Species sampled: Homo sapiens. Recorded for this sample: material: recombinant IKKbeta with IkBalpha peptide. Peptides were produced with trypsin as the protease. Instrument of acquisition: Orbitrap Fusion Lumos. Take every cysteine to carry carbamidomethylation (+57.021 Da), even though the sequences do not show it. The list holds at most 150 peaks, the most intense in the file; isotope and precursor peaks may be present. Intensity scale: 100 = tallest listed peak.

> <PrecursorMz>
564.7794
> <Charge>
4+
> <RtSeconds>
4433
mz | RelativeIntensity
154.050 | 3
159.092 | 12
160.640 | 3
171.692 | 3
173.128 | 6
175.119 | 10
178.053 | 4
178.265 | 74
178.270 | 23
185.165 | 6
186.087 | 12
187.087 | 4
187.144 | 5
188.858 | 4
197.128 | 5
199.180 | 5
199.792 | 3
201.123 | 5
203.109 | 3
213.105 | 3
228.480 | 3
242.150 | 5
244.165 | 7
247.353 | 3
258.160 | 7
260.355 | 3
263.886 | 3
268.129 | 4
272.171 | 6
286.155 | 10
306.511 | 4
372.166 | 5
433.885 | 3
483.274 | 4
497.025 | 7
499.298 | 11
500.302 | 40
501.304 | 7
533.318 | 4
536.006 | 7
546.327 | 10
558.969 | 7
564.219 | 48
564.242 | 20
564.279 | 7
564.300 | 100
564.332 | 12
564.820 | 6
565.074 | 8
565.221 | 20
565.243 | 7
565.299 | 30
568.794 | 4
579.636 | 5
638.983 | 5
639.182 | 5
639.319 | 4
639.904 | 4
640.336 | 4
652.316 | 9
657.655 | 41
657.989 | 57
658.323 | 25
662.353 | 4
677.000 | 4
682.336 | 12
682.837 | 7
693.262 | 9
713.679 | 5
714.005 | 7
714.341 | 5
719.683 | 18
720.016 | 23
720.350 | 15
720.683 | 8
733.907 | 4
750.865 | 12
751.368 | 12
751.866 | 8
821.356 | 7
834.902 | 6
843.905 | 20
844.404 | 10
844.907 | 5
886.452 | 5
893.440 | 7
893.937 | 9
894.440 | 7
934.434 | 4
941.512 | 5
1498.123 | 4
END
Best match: VWGQVWHSIQTLKEDCNR 0.99
Modified residues: only the fixed ones
Intensity explained: 35%
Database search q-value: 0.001
Stretches of unproven order: G3-V5, S8-T11, E14-N17
Peak identities:
159.09	immonium W
175.12	y1
258.16	a2
286.16	b2
372.17	internal WGQ
657.66	y16+++
657.99	y16+++ 13C
658.32	y16+++ 13C2
682.34	y11++
682.84	y11++ 13C
693.26	y5
719.68	y17+++
720.02	y17+++ 13C
720.35	y17+++ 13C2
720.68	y17+++ 13C3
750.87	y12++
751.37	y12++ 13C
751.87	y12++ 13C2
821.36	y6
834.90	y13-H2O++
843.91	y13++
844.40	y13++ 13C
844.91	y13++ 13C2
893.44	b7
894.44	b7 13C
934.43	y7